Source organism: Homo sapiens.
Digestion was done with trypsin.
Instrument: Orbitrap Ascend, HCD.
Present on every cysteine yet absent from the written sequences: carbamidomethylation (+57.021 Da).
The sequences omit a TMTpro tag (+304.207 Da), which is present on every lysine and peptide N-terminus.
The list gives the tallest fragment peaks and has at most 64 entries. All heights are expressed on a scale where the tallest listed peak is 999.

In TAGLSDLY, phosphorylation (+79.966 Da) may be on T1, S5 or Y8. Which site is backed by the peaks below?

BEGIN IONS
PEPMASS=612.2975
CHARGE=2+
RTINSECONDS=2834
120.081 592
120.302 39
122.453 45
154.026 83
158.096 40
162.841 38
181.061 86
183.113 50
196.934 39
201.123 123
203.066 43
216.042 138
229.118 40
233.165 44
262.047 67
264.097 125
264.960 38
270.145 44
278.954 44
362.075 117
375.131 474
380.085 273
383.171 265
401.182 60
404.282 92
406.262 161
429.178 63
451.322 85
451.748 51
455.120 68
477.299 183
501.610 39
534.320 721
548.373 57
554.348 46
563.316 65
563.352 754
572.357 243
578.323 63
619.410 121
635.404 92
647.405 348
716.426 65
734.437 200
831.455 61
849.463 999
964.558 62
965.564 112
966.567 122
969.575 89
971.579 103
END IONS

The modification lies on Y8, hence TAGLSDLY(+79.97). y2 at 375.131, b5 at 734.437 and b6 at 849.463 can be matched with the modification on Y8, but not with it on S5. The site that agrees with y2 at 375.131, b3 at 534.320 and b6 at 849.463 is Y8 and not T1.

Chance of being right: 99%
Assignments: y1 262.047; y2 375.131; b1 406.262; b2 477.299; b3 534.320; b4 647.405; b5 734.437; b6 849.463; b5-H2O 716.426; b6-H2O 831.455; a4 619.410; LS-H2O internal 183.113; LS internal 201.123; SD internal 203.066; DL internal 229.118; imm Y(ph) 216.042